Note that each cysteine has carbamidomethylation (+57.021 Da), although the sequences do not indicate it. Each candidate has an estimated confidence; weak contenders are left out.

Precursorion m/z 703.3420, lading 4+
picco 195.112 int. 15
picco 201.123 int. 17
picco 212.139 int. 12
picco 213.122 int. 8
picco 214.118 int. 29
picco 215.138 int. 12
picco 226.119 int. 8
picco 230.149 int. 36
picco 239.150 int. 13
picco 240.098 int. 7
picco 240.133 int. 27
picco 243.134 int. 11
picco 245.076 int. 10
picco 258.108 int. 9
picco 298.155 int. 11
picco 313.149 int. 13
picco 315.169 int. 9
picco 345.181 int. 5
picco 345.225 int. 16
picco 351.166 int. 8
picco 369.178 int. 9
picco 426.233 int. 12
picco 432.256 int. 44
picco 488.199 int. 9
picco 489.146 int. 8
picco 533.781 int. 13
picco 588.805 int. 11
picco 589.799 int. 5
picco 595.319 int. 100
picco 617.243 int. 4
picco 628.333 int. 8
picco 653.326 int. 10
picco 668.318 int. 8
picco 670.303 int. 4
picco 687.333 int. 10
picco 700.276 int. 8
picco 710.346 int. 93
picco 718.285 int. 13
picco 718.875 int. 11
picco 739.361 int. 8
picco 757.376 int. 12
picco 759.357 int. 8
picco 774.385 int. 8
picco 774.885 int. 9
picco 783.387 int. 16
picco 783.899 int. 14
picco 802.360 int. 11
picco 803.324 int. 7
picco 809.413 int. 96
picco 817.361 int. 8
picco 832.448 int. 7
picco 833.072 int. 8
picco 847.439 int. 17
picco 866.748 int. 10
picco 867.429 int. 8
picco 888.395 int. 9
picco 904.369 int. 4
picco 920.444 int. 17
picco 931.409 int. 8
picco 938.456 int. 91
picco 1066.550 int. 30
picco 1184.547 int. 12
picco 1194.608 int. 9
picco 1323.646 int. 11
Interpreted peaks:
595.319 y5
809.413 y7
710.346 y6
938.456 y8
432.256 y4
230.149 internal TK
1066.550 y9
214.118 b2
847.439 y14²⁺
920.444 y8-H2O
201.123 internal VT
345.225 y3
783.387 y13²⁺
533.781 y9²⁺
1184.547 y19²⁺
215.138 internal EL-CO
426.233 b4-NH3
212.139 internal TK-H2O
243.134 internal EL
588.805 y10-H2O²⁺
1323.646 y11
718.875 y12²⁺
802.360 b7
653.326 y11-H2O²⁺
687.333 b6
245.076 internal DE
258.108 internal EQ
315.169 b3
1194.608 y10
774.885 y13-NH3²⁺
488.199 internal KDED
774.385 y13-H2O²⁺
489.146 internal DEDE
931.409 b8
240.098 internal EQ-H2O
670.303 b6-NH3
Candidates:
- [+43.0058]-AVTKDEDEWKELEQKEVDYSGLR: 99%
Monoisotopic mass: 2809.3406 Da; Error: -0.6 ppm; Explained intensity: 76%; From protein: Protein CDV3 homolog (CDV3, Q9UKY7); Protein's organism: Homo sapiens; Residues whose order the peaks leave open: A1-V2, D5-E6, G21-R23

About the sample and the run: Source species: Homo sapiens. Recorded for this sample: material: lung tissue; clinical group: lung squamous cell carcinoma tumor; method: label-free LC-MS/MS, Q Exactive, basic reversed-phase fractionation; fraction: bRPLC fraction 04. The protease used was trypsin. Fragmentation used: HCD.